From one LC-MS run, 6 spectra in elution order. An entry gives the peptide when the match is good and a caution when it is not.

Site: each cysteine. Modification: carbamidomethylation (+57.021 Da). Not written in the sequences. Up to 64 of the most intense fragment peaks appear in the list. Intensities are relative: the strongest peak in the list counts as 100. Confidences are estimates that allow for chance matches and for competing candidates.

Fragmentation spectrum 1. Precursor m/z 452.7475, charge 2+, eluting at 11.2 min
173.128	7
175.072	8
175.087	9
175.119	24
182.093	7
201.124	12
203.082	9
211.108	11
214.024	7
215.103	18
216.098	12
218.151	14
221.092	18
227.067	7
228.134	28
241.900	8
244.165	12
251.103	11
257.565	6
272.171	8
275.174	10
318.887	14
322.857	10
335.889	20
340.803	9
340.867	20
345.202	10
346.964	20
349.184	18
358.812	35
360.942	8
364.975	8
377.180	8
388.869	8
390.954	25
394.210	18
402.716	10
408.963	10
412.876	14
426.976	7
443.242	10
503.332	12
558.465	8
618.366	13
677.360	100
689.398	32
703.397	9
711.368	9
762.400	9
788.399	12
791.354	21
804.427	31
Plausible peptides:
#1 VDADTVKR with an M+1 precursor, highly likely, 90%
Annotated peaks: 689.398 is y6, 804.427 is y7, 175.119 is y1, 215.103 is b2, 618.366 is y5, 503.332 is y4, 345.202 is y6(2+), 402.716 is y7(2+), 443.242 is parent-H2O(2+), 711.368 is b7-H2O

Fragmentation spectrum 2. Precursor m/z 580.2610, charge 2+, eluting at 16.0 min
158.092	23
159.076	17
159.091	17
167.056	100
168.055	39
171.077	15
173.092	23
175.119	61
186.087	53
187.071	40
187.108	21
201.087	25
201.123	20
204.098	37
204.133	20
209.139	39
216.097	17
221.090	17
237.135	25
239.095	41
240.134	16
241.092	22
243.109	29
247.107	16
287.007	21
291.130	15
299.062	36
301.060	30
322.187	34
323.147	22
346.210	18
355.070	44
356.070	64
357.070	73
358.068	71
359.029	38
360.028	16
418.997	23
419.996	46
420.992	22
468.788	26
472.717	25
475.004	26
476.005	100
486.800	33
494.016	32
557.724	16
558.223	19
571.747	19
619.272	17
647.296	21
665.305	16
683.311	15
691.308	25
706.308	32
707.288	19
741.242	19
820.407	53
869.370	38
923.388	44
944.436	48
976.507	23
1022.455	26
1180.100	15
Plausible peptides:
#1 HVEAN[Deamidated]GNDFR, less likely, 35%
#2 HVEANGN[Deamidated]DFR, less likely, 5%
The site of the modification is ambiguous.
Annotated peaks (best match): 175.119 is y1, 923.388 is y8, 209.139 is a2, 322.187 is y2, 1022.455 is y9, 237.135 is b2, 158.092 is y1-NH3, 571.747 is parent-NH3(2+)

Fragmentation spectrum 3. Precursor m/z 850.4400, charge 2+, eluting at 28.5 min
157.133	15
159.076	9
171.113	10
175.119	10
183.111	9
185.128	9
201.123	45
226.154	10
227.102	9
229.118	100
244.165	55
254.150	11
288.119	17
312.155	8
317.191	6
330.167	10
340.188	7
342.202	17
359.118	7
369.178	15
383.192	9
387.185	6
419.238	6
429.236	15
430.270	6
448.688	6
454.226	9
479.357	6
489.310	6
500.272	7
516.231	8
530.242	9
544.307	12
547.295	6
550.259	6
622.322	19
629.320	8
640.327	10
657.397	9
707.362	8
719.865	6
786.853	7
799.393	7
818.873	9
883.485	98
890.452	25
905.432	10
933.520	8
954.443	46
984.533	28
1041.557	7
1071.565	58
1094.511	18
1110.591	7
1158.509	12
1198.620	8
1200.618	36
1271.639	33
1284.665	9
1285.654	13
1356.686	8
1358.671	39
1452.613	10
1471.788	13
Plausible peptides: not identified

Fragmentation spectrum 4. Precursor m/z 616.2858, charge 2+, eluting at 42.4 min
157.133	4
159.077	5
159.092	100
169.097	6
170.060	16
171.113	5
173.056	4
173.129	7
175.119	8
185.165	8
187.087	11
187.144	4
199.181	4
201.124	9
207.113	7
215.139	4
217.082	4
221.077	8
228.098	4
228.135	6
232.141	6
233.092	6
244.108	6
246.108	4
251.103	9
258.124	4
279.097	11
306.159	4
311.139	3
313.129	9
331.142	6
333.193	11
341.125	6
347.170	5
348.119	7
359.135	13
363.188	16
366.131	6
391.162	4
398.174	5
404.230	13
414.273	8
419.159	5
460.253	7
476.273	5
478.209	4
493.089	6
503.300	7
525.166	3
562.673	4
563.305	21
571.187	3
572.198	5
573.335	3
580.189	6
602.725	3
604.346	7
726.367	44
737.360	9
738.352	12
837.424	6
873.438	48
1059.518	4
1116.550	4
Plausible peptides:
#1 N[Deamidated]GWFYSLSEK, almost certain, 98%
Annotated peaks: 159.092 is W immonium, 873.438 is y7, 726.367 is y6, 563.305 is y5, 363.188 is y3, 359.135 is b3, 201.124 is int SL, 251.103 is int YS, 173.129 is int SL-CO, 244.108 is int GW, 331.142 is a3, 233.092 is int YS-H2O, 341.125 is b3-H2O, 476.273 is y4, 398.174 is int FYS, 1059.518 is y8, 173.056 is b2, 217.082 is int SE, 311.139 is int FY

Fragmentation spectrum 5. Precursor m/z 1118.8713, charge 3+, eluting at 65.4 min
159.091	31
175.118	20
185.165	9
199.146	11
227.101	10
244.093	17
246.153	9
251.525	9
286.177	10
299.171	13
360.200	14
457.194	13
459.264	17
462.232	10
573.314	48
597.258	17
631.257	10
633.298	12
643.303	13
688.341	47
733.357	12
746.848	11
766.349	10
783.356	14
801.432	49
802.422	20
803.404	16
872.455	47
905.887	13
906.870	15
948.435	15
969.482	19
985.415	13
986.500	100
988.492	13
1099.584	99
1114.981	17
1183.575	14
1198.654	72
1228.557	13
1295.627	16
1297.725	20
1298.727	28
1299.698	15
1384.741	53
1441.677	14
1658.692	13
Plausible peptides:
#1 ASPETESVFDDTFWENLSVVINALDNVNAR with an M+2 precursor, highly likely, 85%
#2 ASPETESVFDDTFWEN[Deamidated]LSVVINALDNVNAR with an M+1 precursor, less likely, 5%
The extra dalton could be deamidation or an isotope peak.
Annotated peaks (best match): 986.500 is y9, 1099.584 is y10, 1198.654 is y11, 1384.741 is y13, 801.432 is y7, 573.314 is y5, 688.341 is y6, 872.455 is y8, 159.091 is W immonium, 1298.727 is y12 M+1, 175.118 is y1, 1297.725 is y12, 969.482 is y9-NH3, 459.264 is y4, 597.258 is b6-H2O, 244.093 is int EN, 948.435 is b9, 360.200 is y3, 783.356 is b8-H2O, 457.194 is int PETE, 299.171 is int INA, 199.146 is int VV, 227.101 is int PE, 286.177 is int SVV, 246.153 is y2

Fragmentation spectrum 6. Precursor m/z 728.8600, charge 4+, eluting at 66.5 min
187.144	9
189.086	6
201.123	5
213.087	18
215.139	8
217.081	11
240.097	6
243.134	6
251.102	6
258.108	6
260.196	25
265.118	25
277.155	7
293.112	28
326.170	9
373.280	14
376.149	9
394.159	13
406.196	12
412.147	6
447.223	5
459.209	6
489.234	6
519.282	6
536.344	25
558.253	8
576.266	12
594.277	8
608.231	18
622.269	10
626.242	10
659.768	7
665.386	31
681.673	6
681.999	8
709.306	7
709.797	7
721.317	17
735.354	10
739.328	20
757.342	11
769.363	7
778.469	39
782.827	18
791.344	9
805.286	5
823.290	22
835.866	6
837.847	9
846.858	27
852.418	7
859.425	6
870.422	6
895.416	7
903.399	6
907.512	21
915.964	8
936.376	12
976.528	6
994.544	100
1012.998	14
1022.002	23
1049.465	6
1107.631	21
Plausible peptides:
#1 YETLSYLPDLSEEQLLSEIEYLLK with an aluminium ion in place of three protons (+23.958 Da); the site is not settled, highly likely, 90%
Annotated peaks: 994.544 is y8, 778.469 is y6, 665.386 is y5, 293.112 is b2, 265.118 is a2, 260.196 is y2, 536.344 is y4, 1022.002 is y17(2+), 1107.631 is y9, 907.512 is y7, 739.328 is b6-H2O, 213.087 is int PD, 1012.998 is y17-H2O(2+), 373.280 is y3, 394.159 is b3, 576.266 is b5-H2O, 406.196 is int IEY, 757.342 is b6, 217.081 is int SE, 326.170 is int LPD, 376.149 is b3-H2O, 187.144 is y3(2+), 594.277 is b5, 215.139 is int TL, 915.964 is y15(2+), 852.418 is b7-H2O, 277.155 is int YL, 258.108 is int EQ, 459.209 is int SEIE, 489.234 is b4-H2O, 251.102 is int SY, 859.425 is y14(2+), 240.097 is int EQ-H2O, 519.282 is int IEYL, 870.422 is b7, 189.086 is int SE-CO, 243.134 is int EI, 976.528 is y8-H2O, 201.123 is int LS

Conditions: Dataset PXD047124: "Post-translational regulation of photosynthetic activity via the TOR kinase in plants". The sample derives from Nicotiana benthamiana. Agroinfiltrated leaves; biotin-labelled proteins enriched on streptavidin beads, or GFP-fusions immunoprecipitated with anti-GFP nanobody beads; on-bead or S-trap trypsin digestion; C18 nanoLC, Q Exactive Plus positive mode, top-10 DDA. Conditions of this sample: material: leaf; treatment: biotin labelling; time: 30 min; extract: streptavidin enrichment of biotinylated proteins. The peptides come from proteins digested with trypsin. The technique used to fragment the peptides was HCD.